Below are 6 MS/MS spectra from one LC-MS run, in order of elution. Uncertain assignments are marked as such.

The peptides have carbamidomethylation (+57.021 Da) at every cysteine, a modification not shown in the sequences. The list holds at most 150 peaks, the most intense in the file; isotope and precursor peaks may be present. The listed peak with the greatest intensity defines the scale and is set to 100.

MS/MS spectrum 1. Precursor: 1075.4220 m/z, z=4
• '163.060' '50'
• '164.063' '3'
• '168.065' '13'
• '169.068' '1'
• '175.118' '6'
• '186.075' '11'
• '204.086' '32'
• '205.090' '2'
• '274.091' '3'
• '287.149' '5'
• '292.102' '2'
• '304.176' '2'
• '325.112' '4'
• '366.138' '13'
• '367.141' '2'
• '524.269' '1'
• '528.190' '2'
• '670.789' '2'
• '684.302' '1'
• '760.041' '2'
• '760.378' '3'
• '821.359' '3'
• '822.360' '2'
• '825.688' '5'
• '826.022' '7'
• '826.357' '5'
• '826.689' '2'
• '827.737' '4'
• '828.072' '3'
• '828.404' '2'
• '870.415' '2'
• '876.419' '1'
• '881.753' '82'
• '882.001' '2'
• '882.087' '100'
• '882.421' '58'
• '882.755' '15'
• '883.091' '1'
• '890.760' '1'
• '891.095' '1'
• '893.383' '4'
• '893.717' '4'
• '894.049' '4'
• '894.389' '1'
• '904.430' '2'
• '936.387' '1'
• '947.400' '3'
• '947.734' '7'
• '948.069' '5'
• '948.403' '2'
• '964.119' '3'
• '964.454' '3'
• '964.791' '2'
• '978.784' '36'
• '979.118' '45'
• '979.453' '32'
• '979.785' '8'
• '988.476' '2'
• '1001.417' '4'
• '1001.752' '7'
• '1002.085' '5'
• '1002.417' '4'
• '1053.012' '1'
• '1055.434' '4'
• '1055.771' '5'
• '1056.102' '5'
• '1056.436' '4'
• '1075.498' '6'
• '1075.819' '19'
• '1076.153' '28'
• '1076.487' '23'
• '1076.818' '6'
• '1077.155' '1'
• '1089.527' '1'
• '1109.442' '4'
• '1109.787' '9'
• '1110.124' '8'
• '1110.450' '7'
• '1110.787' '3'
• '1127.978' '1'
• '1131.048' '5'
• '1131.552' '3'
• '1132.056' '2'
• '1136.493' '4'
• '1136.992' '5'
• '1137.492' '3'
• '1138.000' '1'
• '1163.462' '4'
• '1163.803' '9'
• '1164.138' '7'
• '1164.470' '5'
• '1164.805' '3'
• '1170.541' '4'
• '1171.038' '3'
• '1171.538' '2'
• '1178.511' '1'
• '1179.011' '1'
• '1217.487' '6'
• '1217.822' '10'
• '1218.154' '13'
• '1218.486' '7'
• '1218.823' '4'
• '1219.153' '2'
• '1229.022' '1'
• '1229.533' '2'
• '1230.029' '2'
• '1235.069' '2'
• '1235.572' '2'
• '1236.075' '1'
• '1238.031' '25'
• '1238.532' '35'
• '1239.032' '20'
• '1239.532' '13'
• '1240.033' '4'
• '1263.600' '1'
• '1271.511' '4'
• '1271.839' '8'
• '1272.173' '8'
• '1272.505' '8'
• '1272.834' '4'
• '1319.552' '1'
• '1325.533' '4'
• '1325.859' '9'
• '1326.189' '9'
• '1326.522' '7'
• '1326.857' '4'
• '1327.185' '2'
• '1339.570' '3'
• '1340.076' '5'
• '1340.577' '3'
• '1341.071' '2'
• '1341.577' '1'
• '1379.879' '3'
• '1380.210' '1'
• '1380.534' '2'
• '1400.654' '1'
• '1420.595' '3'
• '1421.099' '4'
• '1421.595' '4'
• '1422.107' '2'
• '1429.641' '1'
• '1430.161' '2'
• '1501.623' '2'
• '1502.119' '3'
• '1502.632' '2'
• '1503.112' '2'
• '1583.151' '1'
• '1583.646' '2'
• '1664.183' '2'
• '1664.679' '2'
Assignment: MYNCTTTHTLLDHCTFEK plus an N-glycan near 2027 Da; its composition is open, probability 0.90
Ions assigned:
- y4, 524.269
- y5, 684.302
- y6, 821.359
- y7, 936.387
- y10, 1263.600
- y11, 1400.654
- ox HexNAc-2H2O, 168.065
- ox HexNAc-H2O, 186.075
- ox HexNAc, 204.086
- ox HexHexNAc, 366.138
- ox Hex2HexNAc, 528.190
- Y1(3+), 825.688
- Y2(3+), 893.383
- Y3(3+), 947.400
- Y4(3+), 1001.417
- Y5(3+), 1055.434
- Y0(2+), 1136.493
- Y1(2+), 1238.031
- Y2(2+), 1339.570
- Y3(2+), 1420.595
- Y4(2+), 1501.623
- ox HexNAc-2H2O isotope, 169.068
- ox HexNAc isotope, 205.090
- ox HexHexNAc isotope, 367.141
- y6 isotope, 822.360
- Y1(3+) isotope, 826.022
- Y1(3+) 2nd isotope, 826.357
- Y1(3+) 3rd isotope, 826.689
- Y2(3+) isotope, 893.717
- Y2(3+) 2nd isotope, 894.049
- Y2(3+) 3rd isotope, 894.389
- Y3(3+) isotope, 947.734
- Y3(3+) 2nd isotope, 948.069
- Y3(3+) 3rd isotope, 948.403
- Y4(3+) isotope, 1001.752
- Y4(3+) 2nd isotope, 1002.085
- Y4(3+) 3rd isotope, 1002.417
- Y5(3+) isotope, 1055.771
- Y5(3+) 2nd isotope, 1056.102
- Y5(3+) 3rd isotope, 1056.436
- Y0(2+) isotope, 1136.992
- Y0(2+) 2nd isotope, 1137.492
- Y0(2+) 3rd isotope, 1138.000
- Y1(2+) isotope, 1238.532
- Y1(2+) 2nd isotope, 1239.032
- Y1(2+) 3rd isotope, 1239.532
- Y2(2+) isotope, 1340.076
- Y2(2+) 2nd isotope, 1340.577
- Y2(2+) 3rd isotope, 1341.071
- Y3(2+) isotope, 1421.099
- Y3(2+) 2nd isotope, 1421.595
- Y3(2+) 3rd isotope, 1422.107
- Y4(2+) isotope, 1502.119
- Y4(2+) 2nd isotope, 1502.632

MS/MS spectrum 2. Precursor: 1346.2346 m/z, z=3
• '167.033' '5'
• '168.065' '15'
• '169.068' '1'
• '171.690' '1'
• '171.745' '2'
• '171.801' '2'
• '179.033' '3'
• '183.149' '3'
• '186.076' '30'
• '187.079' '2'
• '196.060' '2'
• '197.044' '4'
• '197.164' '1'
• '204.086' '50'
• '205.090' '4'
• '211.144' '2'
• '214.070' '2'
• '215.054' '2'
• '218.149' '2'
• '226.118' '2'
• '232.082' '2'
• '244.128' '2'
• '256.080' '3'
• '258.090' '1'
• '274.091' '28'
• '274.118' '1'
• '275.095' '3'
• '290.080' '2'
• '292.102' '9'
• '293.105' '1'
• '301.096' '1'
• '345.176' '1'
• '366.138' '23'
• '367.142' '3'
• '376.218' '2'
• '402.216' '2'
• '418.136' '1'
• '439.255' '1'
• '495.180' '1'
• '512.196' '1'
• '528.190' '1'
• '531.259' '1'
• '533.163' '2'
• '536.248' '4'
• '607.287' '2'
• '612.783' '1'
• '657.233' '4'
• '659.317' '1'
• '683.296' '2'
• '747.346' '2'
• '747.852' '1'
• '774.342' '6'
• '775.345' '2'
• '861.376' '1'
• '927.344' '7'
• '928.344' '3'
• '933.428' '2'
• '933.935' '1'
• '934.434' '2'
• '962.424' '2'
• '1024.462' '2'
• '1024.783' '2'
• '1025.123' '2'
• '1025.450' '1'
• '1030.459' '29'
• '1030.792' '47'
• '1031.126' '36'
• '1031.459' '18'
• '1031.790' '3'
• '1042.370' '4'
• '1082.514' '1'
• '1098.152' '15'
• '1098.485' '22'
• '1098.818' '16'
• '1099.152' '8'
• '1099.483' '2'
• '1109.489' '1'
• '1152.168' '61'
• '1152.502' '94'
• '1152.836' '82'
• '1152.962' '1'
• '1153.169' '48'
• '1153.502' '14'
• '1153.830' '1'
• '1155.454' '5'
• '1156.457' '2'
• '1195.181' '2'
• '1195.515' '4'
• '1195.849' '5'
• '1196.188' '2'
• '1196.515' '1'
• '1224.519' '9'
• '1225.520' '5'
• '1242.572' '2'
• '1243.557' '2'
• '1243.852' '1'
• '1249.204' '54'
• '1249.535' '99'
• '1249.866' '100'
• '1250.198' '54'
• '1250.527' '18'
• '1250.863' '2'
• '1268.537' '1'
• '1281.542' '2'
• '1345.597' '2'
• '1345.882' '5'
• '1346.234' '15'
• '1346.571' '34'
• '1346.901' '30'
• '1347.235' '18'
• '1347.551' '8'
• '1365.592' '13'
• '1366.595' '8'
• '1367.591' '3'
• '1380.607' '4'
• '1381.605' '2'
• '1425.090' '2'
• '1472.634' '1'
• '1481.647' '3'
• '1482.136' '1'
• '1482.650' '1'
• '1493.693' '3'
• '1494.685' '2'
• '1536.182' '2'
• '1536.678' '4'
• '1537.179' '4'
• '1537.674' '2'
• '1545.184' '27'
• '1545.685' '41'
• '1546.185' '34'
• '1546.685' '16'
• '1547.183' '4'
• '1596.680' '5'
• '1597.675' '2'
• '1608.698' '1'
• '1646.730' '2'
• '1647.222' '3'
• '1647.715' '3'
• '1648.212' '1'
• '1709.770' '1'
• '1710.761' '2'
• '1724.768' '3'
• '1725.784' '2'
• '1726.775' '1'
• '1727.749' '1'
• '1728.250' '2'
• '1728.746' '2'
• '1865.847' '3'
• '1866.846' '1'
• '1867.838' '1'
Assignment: KLCEQDSTFDGVTDKPILDCCACGTAK and O-linked sugar of composition HexNAc1Hex1NeuAc2 (+947.323 Da), position not fixed by the fragments, probability 0.90
Ions assigned:
- y2, 218.149
- y4, 376.218
- y5, 536.248
- y6, 607.287
- y8, 927.344
- y9, 1042.370
- y10, 1155.454
- y11, 1268.537
- y12, 1365.592
- y12(2+), 683.296
- y13, 1493.693
- y13(2+), 747.346
- y14, 1608.698
- y15, 1709.770
- y17, 1865.847
- y17(2+), 933.428
- b3, 402.216
- b4, 531.259
- b5, 659.317
- b6, 774.342
- b7, 861.376
- b8, 962.424
- b9, 1109.489
- b10, 1224.519
- b11, 1281.542
- b12, 1380.607
- b13, 1481.647
- b14, 1596.680
- b15, 1724.768
- a10, 1196.515
- ox HexNAc-2H2O, 168.065
- ox HexNAc-H2O, 186.076
- ox HexNAc, 204.086
- ox NeuAc-H2O, 274.091
- ox NeuAc, 292.102
- ox HexHexNAc, 366.138
- ox HexHexNAcNeuAc, 657.233
- Y0(3+), 1030.459
- Y1(3+), 1098.152
- Y0(2+), 1545.184
- Y1(2+), 1646.730
- precursor(3+), 1346.234
- internal PI-CO, 183.149
- internal PI, 211.144
- internal DK, 244.128
- internal CE, 290.080
- internal TDK, 345.176
- internal CEQ, 418.136
- internal PILD, 439.255
- internal CEQD, 533.163
- ox HexNAc-2H2O isotope, 169.068
- ox HexNAc-H2O isotope, 187.079
- ox HexNAc isotope, 205.090
- ox NeuAc-H2O isotope, 275.095
- ox NeuAc isotope, 293.105
- ox HexHexNAc isotope, 367.142
- y13(2+) isotope, 747.852
- b6 isotope, 775.345
- y8 isotope, 928.344
- y17(2+) isotope, 933.935
- y17(2+) 2nd isotope, 934.434
- Y0(3+) isotope, 1030.792
- Y0(3+) 2nd isotope, 1031.126
- Y0(3+) 3rd isotope, 1031.459
- Y1(3+) isotope, 1098.485
- Y1(3+) 2nd isotope, 1098.818
- Y1(3+) 3rd isotope, 1099.152
- y10 isotope, 1156.457
- b10 isotope, 1225.520
- precursor(3+) isotope, 1346.571
- precursor(3+) 2nd isotope, 1346.901
- precursor(3+) 3rd isotope, 1347.235
- y12 isotope, 1366.595
- y12 2nd isotope, 1367.591
- b12 isotope, 1381.605
- b13 isotope, 1482.650
- y13 isotope, 1494.685
- Y0(2+) isotope, 1545.685
- Y0(2+) 2nd isotope, 1546.185
- Y0(2+) 3rd isotope, 1546.685
- b14 isotope, 1597.675
- Y1(2+) isotope, 1647.222
- Y1(2+) 2nd isotope, 1647.715
- Y1(2+) 3rd isotope, 1648.212
- y15 isotope, 1710.761
- b15 isotope, 1725.784
- b15 2nd isotope, 1726.775
- y17 isotope, 1866.846
- y17 2nd isotope, 1867.838

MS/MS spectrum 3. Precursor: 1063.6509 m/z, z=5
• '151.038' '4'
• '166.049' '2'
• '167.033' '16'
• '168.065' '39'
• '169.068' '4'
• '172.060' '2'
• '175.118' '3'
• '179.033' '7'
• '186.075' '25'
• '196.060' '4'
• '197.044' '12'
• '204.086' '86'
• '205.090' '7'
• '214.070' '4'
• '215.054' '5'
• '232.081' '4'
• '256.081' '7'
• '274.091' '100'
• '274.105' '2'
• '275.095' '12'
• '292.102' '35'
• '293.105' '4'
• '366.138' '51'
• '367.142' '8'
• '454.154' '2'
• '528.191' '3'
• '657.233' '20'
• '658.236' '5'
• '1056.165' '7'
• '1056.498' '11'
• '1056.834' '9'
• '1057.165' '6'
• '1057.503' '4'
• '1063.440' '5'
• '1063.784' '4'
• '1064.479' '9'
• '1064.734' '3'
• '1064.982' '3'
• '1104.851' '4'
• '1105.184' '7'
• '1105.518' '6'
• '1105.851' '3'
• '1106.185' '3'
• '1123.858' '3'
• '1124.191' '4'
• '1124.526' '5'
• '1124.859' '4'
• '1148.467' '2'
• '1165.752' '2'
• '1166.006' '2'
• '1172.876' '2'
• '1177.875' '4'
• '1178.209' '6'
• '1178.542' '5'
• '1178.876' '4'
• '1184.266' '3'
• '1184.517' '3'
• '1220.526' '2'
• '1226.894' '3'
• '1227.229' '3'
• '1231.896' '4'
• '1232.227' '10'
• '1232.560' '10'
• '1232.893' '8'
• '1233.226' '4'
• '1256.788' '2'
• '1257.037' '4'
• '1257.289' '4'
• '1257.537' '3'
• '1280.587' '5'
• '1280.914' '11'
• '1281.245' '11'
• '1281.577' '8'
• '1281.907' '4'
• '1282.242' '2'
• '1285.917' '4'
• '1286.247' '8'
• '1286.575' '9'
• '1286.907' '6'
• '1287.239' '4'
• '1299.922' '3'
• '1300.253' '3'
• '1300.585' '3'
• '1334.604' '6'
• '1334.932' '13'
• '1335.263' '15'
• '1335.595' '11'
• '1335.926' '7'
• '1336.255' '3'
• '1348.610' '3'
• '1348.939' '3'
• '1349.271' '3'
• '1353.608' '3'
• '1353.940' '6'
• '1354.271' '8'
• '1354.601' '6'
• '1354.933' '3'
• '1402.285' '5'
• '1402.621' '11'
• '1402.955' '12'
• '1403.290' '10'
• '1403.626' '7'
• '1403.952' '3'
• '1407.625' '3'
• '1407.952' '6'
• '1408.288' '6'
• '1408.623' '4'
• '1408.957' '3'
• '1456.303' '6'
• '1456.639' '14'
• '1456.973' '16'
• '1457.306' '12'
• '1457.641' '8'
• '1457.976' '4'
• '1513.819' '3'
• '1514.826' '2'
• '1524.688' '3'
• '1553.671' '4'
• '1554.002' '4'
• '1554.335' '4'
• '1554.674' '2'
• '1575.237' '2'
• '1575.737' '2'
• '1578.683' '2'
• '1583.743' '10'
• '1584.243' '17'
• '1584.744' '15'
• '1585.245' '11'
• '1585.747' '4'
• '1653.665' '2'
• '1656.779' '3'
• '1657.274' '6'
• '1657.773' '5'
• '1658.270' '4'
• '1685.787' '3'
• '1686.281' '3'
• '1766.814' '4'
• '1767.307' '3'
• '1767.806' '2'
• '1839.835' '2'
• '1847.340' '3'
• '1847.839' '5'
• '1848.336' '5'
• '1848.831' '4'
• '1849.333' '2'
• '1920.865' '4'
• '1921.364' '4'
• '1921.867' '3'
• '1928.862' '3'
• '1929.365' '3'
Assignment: not identified

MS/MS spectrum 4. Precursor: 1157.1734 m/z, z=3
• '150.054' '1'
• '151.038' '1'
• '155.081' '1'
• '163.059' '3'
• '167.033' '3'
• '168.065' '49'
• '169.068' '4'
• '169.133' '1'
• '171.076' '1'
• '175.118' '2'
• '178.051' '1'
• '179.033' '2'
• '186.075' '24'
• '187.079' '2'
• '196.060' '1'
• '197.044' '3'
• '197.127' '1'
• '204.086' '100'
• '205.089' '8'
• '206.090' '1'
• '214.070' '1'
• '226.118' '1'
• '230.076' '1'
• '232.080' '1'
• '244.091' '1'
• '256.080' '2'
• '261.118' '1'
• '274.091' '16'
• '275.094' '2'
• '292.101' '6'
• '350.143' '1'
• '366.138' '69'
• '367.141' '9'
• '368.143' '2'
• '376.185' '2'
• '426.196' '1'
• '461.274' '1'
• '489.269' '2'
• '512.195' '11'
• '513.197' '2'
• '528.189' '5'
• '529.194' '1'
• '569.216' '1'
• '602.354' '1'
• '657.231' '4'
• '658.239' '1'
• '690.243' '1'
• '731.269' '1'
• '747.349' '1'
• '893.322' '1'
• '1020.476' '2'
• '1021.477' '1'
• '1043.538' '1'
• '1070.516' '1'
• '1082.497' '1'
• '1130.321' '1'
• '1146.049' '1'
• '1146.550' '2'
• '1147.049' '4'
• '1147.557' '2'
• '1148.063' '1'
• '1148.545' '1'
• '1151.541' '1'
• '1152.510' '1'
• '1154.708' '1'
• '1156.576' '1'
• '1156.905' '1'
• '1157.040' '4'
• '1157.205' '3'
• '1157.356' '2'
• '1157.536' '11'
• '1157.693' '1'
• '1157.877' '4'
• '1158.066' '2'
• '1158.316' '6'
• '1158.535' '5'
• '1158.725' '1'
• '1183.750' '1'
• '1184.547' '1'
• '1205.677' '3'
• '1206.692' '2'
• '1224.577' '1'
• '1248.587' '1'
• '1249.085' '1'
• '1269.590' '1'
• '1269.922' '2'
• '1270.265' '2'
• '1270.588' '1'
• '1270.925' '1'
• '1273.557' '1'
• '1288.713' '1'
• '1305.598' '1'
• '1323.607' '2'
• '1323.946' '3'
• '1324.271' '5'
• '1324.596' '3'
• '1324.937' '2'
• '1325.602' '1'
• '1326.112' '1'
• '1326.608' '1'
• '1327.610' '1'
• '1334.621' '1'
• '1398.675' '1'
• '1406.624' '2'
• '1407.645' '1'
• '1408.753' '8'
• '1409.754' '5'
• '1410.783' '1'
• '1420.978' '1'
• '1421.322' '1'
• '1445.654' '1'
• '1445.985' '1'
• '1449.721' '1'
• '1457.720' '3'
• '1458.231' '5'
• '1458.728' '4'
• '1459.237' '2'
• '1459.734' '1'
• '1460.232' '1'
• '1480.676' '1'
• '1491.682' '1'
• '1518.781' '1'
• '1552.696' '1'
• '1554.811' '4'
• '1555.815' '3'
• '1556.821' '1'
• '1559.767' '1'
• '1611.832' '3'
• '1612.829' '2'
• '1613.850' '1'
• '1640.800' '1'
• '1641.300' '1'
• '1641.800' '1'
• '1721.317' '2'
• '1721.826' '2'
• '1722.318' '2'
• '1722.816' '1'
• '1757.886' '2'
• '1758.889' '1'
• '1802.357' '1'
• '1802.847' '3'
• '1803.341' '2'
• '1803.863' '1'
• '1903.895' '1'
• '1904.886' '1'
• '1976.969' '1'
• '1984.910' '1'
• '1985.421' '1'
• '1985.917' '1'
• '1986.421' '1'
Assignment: LDFIILN[+2262.8143]ETK isolated at M+1, probability 0.90
Ions assigned:
- b3, 376.185
- b4, 489.269
- b5, 602.354
- a4, 461.274
- ox HexNAc-2H2O, 168.065
- ox HexNAc-H2O, 186.075
- ox HexNAc, 204.086
- ox NeuAc-H2O, 274.091
- ox NeuAc, 292.101
- ox HexHexNAc, 366.138
- ox HexHexNAcFuc, 512.195
- ox Hex2HexNAc, 528.189
- ox HexHexNAcNeuAc, 657.231
- Y0, 1205.677
- Y1, 1408.753
- Y1+Fuc, 1554.811
- Y2, 1611.832
- Y2+Fuc, 1757.886
- internal NE, 244.091
- ox HexNAc-2H2O isotope, 169.068
- ox HexNAc-H2O isotope, 187.079
- ox HexNAc isotope, 205.089
- ox HexNAc 2nd isotope, 206.090
- ox NeuAc-H2O isotope, 275.094
- ox HexHexNAc isotope, 367.141
- ox HexHexNAc 2nd isotope, 368.143
- ox HexHexNAcFuc isotope, 513.197
- ox Hex2HexNAc isotope, 529.194
- ox HexHexNAcNeuAc isotope, 658.239
- Y1 isotope, 1409.754
- Y1+Fuc isotope, 1555.815
- Y1+Fuc 2nd isotope, 1556.821
- Y2 isotope, 1612.829
- Y2+Fuc isotope, 1758.889

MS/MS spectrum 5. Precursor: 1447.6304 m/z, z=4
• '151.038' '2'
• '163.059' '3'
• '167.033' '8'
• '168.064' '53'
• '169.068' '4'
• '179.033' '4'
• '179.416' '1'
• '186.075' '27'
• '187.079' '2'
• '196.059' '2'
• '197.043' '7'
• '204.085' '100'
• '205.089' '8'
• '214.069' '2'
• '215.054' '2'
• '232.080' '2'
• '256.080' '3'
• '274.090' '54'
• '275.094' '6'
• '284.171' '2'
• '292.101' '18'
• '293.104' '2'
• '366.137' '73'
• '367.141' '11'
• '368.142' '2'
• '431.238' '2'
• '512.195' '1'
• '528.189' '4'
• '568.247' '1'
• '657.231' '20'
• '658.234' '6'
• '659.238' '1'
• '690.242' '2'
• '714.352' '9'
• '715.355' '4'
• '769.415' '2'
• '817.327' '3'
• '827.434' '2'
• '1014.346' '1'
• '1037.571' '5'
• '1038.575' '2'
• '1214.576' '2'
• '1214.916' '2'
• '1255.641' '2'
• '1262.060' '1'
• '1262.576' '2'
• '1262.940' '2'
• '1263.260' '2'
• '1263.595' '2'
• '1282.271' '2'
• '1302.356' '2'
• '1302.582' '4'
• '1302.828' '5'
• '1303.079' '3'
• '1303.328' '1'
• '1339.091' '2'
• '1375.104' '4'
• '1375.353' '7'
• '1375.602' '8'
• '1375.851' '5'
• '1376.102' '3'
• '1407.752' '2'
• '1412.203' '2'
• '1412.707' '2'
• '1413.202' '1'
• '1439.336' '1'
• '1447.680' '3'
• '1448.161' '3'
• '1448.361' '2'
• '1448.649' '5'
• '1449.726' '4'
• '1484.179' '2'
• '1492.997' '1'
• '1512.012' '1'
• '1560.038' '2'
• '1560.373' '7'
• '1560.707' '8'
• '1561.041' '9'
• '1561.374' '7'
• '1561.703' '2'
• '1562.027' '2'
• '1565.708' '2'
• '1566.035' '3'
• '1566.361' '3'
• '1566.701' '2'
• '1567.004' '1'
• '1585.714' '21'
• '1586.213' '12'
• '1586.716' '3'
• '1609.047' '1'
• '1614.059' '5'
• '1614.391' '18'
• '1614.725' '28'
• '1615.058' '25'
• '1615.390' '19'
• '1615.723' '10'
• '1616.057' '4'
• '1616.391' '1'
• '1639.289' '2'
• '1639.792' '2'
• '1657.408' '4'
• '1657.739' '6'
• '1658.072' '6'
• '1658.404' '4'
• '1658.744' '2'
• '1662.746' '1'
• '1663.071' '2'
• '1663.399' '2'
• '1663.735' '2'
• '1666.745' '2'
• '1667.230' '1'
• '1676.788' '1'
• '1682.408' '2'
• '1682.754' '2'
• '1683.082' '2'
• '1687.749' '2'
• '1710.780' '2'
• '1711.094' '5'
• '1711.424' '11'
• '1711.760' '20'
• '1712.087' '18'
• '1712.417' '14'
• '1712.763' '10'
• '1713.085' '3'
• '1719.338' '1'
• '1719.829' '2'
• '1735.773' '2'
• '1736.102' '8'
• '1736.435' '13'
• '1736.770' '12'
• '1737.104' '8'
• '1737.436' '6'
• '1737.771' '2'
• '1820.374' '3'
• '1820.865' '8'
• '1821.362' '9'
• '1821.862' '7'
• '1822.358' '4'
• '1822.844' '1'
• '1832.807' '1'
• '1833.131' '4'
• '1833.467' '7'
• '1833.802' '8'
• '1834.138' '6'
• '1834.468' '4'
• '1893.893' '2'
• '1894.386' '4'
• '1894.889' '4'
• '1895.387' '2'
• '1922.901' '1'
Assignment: GGETAQSADPQWEQLNNKN[+2350.8304]LSMPLLPADFHK, probability 0.90
Ions assigned:
- y2, 284.171
- y3, 431.238
- y6, 714.352
- y7, 827.434
- y9, 1037.571
- y11, 1255.641
- b9, 817.327
- ox HexNAc-2H2O, 168.064
- ox HexNAc-H2O, 186.075
- ox HexNAc, 204.085
- ox NeuAc-H2O, 274.090
- ox NeuAc, 292.101
- ox HexHexNAc, 366.137
- ox HexHexNAcFuc, 512.195
- ox Hex2HexNAc, 528.189
- ox HexHexNAcNeuAc, 657.231
- Y1(2+), 1820.374
- internal PADFH, 568.247
- ox HexNAc-2H2O isotope, 169.068
- ox HexNAc-H2O isotope, 187.079
- ox HexNAc isotope, 205.089
- ox NeuAc-H2O isotope, 275.094
- ox NeuAc isotope, 293.104
- ox HexHexNAc isotope, 367.141
- ox HexHexNAc 2nd isotope, 368.142
- ox HexHexNAcNeuAc isotope, 658.234
- ox HexHexNAcNeuAc 2nd isotope, 659.238
- y6 isotope, 715.355
- y9 isotope, 1038.575
- Y1(2+) isotope, 1820.865
- Y1(2+) 2nd isotope, 1821.362
- Y1(2+) 3rd isotope, 1821.862

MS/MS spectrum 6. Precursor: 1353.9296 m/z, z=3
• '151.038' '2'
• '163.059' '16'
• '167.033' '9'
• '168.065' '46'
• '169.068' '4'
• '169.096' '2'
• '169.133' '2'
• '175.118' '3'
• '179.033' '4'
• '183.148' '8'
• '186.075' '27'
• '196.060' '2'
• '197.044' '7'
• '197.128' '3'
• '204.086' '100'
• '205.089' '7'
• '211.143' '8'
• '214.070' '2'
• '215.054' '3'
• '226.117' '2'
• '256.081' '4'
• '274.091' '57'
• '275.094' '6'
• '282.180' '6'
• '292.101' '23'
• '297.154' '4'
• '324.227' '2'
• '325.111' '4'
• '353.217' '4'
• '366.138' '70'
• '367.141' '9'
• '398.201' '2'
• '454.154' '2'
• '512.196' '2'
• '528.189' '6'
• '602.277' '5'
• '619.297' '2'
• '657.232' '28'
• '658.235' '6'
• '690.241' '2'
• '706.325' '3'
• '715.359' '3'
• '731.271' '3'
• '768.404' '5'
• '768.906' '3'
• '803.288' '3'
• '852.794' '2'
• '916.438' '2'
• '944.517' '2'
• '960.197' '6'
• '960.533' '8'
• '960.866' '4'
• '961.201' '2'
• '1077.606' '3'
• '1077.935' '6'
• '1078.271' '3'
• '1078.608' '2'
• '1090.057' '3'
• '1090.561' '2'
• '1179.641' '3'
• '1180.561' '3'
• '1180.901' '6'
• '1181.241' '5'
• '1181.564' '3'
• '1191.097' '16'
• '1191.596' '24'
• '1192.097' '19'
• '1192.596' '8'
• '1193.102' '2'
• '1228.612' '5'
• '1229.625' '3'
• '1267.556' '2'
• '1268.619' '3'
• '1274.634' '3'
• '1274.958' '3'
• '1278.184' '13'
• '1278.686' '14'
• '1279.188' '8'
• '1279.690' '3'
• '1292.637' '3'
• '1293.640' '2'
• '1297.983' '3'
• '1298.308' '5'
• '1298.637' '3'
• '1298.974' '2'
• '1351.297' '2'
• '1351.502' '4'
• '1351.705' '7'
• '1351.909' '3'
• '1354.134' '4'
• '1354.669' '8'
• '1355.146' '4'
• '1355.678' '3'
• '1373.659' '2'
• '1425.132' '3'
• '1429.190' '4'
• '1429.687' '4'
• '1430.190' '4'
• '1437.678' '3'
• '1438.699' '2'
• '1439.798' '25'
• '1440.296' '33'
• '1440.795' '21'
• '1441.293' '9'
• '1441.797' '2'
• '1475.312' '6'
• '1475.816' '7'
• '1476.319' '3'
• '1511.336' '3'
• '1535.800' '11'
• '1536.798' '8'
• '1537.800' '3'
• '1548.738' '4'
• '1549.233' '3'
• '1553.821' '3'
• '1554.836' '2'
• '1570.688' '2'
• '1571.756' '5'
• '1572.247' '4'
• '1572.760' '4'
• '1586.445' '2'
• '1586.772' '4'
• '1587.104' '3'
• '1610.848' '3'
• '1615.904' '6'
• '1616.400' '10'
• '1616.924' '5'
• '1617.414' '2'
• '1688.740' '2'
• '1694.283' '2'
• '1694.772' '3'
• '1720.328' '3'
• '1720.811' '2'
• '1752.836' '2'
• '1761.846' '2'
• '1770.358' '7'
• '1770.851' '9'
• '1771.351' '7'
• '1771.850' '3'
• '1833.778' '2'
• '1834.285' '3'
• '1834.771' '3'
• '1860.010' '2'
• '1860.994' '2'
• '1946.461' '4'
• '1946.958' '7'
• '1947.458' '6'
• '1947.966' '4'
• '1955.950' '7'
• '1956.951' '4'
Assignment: AGAFLGLTNVAVMNLSGNCLR plus an N-glycan near 1882 Da; its composition is open, probability 0.90
Ions assigned:
- y1, 175.118
- y5, 619.297
- y6, 706.325
- b10, 944.517
- y13-H2O(2+), 715.359
- ox HexNAc-2H2O, 168.065
- ox HexNAc-H2O, 186.075
- ox HexNAc, 204.086
- ox NeuAc-H2O, 274.091
- ox NeuAc, 292.101
- ox HexHexNAc, 366.138
- ox HexHexNAcFuc, 512.196
- ox Hex2HexNAc, 528.189
- ox HexHexNAcNeuAc, 657.232
- Y1(2+), 1191.097
- Y3(2+), 1373.659
- ox HexNAc-2H2O isotope, 169.068
- ox HexNAc isotope, 205.089
- ox NeuAc-H2O isotope, 275.094
- ox HexHexNAc isotope, 367.141
- ox HexHexNAcNeuAc isotope, 658.235
- Y1(2+) isotope, 1191.596
- Y1(2+) 2nd isotope, 1192.097
- Y1(2+) 3rd isotope, 1192.596

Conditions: Proteins were proteolysed with trypsin. Ions fragmented via HCD.